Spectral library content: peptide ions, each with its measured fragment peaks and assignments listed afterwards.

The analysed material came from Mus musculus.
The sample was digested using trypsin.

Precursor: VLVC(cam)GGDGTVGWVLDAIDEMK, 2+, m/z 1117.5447
101.071/13%, 102.055/13% "E immonium", 110.072/21%, 120.081/62%, 126.055/18%,
129.102/46% "y1-H2O", 130.086/14% "y1-NH3", 133.042/12% "C(cam) immonium", 136.076/32%, 138.055/49%,
147.112/30% "y1", 159.091/19% "W immonium", 168.066/23%, 173.129/12% "internal TV-CO", 175.119/27%,
177.102/12%, 183.150/19%, 185.165/53% "a2", 201.123/17% "internal TV", 204.087/51%,
213.160/100% "b2", 216.098/15%, 227.103/13%, 228.134/15%, 241.082/12%,
258.107/14%, 260.107/17% "internal VC(cam)", 274.093/14%, 278.153/22% "y2", 312.227/23% "b3",
326.169/14%, 369.224/16%, 373.190/17% "internal LVC(cam)", 389.184/18% "y3-H2O", 390.109/28% "internal C(cam)GGD",
407.197/18% "y3", 489.177/15%, 522.222/50% "y4", 530.167/21%, 629.237/24%,
635.308/21% "y5", 706.343/44% "y6", 742.318/14%, 786.346/16%, 821.369/39% "y7",
830.443/13%, 841.389/18% "b9-H2O", 856.495/13%, 859.414/13%, 913.498/24%,
934.453/67% "y8", 943.508/13%, 989.413/12%, 1033.519/55% "y9", 1131.626/17%,
1219.612/24% "y10", 1276.621/99% "y11", 1375.683/30% "y12", 1476.753/16% "y13", 1533.763/26% "y14",
1705.837/14% "y16", 1762.845/29% "y17", 1763.807/13%, 1922.858/13% "y18"
Chance of being right: 0.99

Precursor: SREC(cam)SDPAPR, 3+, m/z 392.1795
102.055/16% "E immonium", 110.072/57%, 112.087/9% "R-NH3 immonium", 115.087/8%, 116.017/7%,
116.070/6%, 129.102/84%, 130.087/16%, 131.081/10%, 136.076/21%,
140.071/10%, 141.102/20%, 147.113/19%, 149.023/41%, 158.092/7% "y1-NH3",
167.033/7%, 169.097/15%, 173.092/6%, 175.119/58% "y1", 185.091/11%,
186.123/7%, 199.107/7%, 220.634/32% "y4^2+", 227.116/10% "b2-NH3", 231.123/9%,
244.166/7%, 251.150/8%, 255.145/21% "y2-NH3", 256.116/7%, 260.629/6%,
265.121/7%, 272.172/36% "y2", 304.160/7%, 315.204/9%, 315.486/15%,
341.196/10%, 343.210/17% "y3", 372.225/11%, 373.183/11% "b3", 383.198/10%,
409.230/9%, 424.199/8%, 435.225/8%, 440.261/100% "y4", 453.786/8%,
454.288/11%, 458.203/9%, 472.724/22%, 478.242/9%, 482.795/8%,
487.262/8%, 504.312/26%, 533.212/12% "b4", 533.319/7%, 539.826/31%,
548.327/12%, 559.323/7%, 592.253/7% "a5", 600.342/10%, 602.235/9% "b5-H2O",
620.249/11% "b5", 646.352/12%, 681.388/11%, 735.273/25% "b6"
Chance of being right: 0.99

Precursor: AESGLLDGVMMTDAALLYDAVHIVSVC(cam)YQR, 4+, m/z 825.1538
101.071/24% "Q immonium", 104.053/67% "M immonium", 110.071/36% "H immonium", 120.081/85%, 129.102/40%,
130.086/25%, 133.042/25% "C(cam) immonium", 136.075/59% "Y immonium", 147.113/21%, 159.091/24%,
173.092/39% "a2", 173.127/79%, 175.119/55% "y1", 185.128/25% "internal AL", 199.179/31%,
201.087/32% "b2", 201.122/52%, 211.144/21%, 235.107/37%, 242.150/31%,
261.160/19%, 263.102/38%, 329.128/25%, 369.138/41%, 371.233/20%,
458.230/20% "b5", 504.279/22%, 581.291/27% "y9^2+", 626.265/39% "y4", 631.006/23%,
646.315/28%, 665.172/20%, 703.393/55%, 723.854/31% "y12^2+", 747.363/40%,
800.463/22%, 805.392/86% "y13^2+", 812.375/77% "y6", 846.432/26%, 861.936/60% "y14^2+",
862.432/77% "y14^2+ isotope", 865.426/24%, 911.441/91% "y7", 918.471/32% "y15^2+", 918.984/25%,
945.015/100%, 945.501/86% "y16-NH3^2+", 953.994/60% "y16^2+", 954.950/52%, 973.464/35% "b10",
990.024/24%, 1008.036/29%, 1009.522/33%, 1024.519/53% "y8", 1066.973/27%,
1081.548/22%, 1098.048/31%, 1102.092/23%, 1119.567/29%, 1137.069/30%,
1161.589/84% "y9", 1272.683/26%, 1273.671/33%, 1320.571/28% "b13"
Chance of being right: 0.99

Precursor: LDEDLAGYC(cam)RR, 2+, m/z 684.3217
101.071/3%, 102.055/4% "E immonium", 110.071/4%, 112.087/7% "R-NH3 immonium", 120.081/4%,
126.055/2%, 129.102/11%, 136.076/5% "Y immonium", 138.055/4%, 147.113/4%,
157.133/3%, 175.119/30% "y1", 183.113/4%, 197.128/2%, 200.101/3%,
201.123/9% "a2", 229.118/16% "b2", 244.164/2%, 245.076/9% "internal DE", 274.185/3%,
297.117/3%, 340.150/3% "b3-H2O", 356.170/3% "y5^2+", 358.160/5% "b3", 359.026/3%,
360.103/8% "internal DED", 391.689/7% "y6^2+", 448.231/94% "y7^2+", 455.174/2% "b4-H2O", 473.187/14% "b4",
474.221/4% "y3-NH3", 505.745/17% "y8^2+", 544.224/3%, 554.296/2%, 558.278/6%,
561.260/8% "y9-H2O^2+", 570.266/100% "y9^2+", 619.264/3% "y10-NH3^2+", 627.779/10% "y10^2+", 629.804/3%,
637.288/4% "y4-NH3", 638.813/5%, 644.804/3%, 651.303/3%, 663.308/3%,
675.321/8% "precursor-H2O^2+", 675.819/10% "precursor-H2O^2+ isotope", 694.309/23% "y5-NH3", 711.329/4% "y5", 722.330/3%,
740.348/2%, 765.346/24% "y6-NH3", 782.369/4% "y6", 878.426/7% "y7-NH3", 896.482/3%,
907.486/3%, 993.455/8% "y8-NH3", 1054.549/2%, 1084.560/4%, 1122.496/5% "y9-NH3",
1193.509/5%, 1211.529/9%, 1212.515/2%, 1237.524/7% "y10-NH3"
Chance of being right: 0.99

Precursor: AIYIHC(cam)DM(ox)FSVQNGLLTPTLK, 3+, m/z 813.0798
101.071/29% "Q immonium", 102.056/11%, 110.072/34% "H immonium", 120.081/82% "F immonium", 129.102/48% "y1-H2O",
130.066/13%, 130.086/22% "y1-NH3", 136.075/73% "Y immonium", 147.113/31% "y1", 157.134/53% "a2",
159.091/28%, 159.112/11% "internal SV-CO", 173.126/10%, 175.087/11%, 175.118/33%,
183.148/10%, 185.128/28% "b2", 187.108/12% "internal SV", 199.180/14% "internal LL-CO", 200.139/15% "internal VQ-CO",
201.122/15%, 211.144/12%, 212.102/11%, 227.175/12% "internal LL", 228.134/15% "internal VQ",
260.197/21% "y2", 294.181/11%, 299.170/10%, 317.108/15%, 348.191/11% "b3",
440.287/12% "y4-H2O", 458.296/100% "y4", 498.259/17%, 533.819/14% "y10-H2O^2+", 554.808/11%,
559.350/44% "y5", 598.331/14% "b5", 618.767/18% "b10-H2O^2+", 672.425/41% "y6", 785.516/11% "y7",
804.383/12%, 826.866/12% "b14^2+", 836.427/13%, 842.531/27% "y8", 897.393/16%,
911.399/21%, 911.917/12%, 939.559/11% "y9-NH3", 956.583/38% "y9", 1020.427/34% "b8",
1023.538/20%, 1024.496/10%, 1052.464/16%, 1053.446/13%, 1058.502/12%,
1067.598/25% "y10-NH3", 1084.626/23% "y10", 1095.572/10%, 1097.501/17%, 1155.490/12%,
1209.633/16%, 1236.516/34% "b10-H2O", 1254.520/13% "b10", 1335.596/24% "b11-H2O"
Chance of being right: 0.99